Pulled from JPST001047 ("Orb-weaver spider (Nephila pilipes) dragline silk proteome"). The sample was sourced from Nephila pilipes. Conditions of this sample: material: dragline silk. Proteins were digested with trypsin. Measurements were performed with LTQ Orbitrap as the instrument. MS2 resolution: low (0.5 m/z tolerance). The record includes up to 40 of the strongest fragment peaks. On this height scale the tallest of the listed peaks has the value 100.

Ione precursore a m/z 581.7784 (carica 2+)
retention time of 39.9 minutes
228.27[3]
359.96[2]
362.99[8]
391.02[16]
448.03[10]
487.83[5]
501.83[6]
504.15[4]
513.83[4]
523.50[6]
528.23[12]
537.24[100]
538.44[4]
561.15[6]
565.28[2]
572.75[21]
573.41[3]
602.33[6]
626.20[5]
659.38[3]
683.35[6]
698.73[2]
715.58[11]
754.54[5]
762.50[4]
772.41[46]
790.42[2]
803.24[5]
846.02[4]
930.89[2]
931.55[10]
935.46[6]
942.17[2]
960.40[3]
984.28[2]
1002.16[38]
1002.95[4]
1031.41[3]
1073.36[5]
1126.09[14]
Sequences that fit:
#1 GIGYGPGGGSGAAAA, near certain
Mods: none
Elemental formula: C49H75N15O18
Share of listed intensity explained: 52%
Cleavages seen: 9 of 14
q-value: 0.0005
Observed mass: 1161.542 Da
Termini: one end was not made by the enzyme
Marked peaks:
- b3, 228.27
- y5, 359.96
- b4, 391.02
- b5, 448.03
- y7, 504.15
- b6-NH3, 528.23
- y8, 561.15
- p-H2O 2+, 572.75
- b7, 602.33
- b8, 659.38
- y10, 715.58
- y11, 772.41
- b10, 803.24
- b12, 931.55
- y12, 935.46
- b13-H2O, 984.28
- b13, 1002.16
- b14, 1073.36